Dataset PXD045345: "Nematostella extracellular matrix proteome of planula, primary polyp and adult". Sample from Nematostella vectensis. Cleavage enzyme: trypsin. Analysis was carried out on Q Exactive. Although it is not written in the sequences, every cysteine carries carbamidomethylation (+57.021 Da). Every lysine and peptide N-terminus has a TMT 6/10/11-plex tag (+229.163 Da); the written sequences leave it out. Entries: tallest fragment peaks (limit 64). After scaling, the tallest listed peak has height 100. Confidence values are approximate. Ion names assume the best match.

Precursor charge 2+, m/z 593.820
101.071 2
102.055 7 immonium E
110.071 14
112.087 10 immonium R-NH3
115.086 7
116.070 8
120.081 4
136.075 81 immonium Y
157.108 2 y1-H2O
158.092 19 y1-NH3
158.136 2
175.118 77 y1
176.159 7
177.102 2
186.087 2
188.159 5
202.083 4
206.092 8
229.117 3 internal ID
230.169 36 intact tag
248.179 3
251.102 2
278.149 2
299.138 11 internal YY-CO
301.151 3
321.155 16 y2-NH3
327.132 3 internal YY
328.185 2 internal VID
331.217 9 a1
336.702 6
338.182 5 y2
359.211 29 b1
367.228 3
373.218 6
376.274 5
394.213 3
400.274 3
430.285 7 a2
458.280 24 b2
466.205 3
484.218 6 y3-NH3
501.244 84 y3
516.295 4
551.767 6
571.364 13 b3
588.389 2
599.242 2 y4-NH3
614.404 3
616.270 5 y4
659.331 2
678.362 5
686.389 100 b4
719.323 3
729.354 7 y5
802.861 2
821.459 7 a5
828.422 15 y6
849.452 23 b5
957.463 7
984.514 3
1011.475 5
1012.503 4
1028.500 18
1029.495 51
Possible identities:
* EVIDYYR (confident)
Chemical formula: C52[13C]4H84N11[15N]O16
Calculated monoisotopic mass: 1185.6233 Da
Cleavages seen: 6 of 6
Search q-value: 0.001
Source protein: procollagen-proline 3-dioxygenase (NEMVEDRAFT_v1g182009, A7RU51)
Taxon: Nematostella vectensis
Residues whose order the peaks leave open: none